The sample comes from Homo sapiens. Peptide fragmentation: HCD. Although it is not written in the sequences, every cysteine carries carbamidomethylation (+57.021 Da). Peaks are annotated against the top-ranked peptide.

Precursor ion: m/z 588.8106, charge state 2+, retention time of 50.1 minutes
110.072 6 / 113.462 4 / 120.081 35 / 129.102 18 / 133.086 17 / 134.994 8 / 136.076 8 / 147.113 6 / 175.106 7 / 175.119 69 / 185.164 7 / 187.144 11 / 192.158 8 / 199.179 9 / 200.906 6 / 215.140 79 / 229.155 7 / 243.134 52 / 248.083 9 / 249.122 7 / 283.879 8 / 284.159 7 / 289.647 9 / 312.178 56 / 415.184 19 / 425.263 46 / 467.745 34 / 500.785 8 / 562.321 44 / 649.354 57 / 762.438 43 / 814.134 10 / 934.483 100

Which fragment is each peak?
934.483 y8, 215.140 a2, 175.119 y1, 649.354 y5, 312.178 y2, 243.134 b2, 425.263 y3, 562.321 y4, 762.438 y6, 467.745 y8++, 415.184 b4, 110.072 immonium H

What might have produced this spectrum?
LEGDLSHIHR
Reliability: high

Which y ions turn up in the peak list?
y1, y2, y3, y4, y5, y6 and y8.

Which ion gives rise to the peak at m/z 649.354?
mz=649.354; ion=y5; description=the last 5 residues (SHIHR), charge 1+

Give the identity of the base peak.
The signal at m/z 934.483 is annotated y8: the last 8 residues (GDLSHIHR), charge 1+.

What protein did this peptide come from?
Protection of telomeres protein 1 (POT1, Q9NUX5), residues 203 to 212.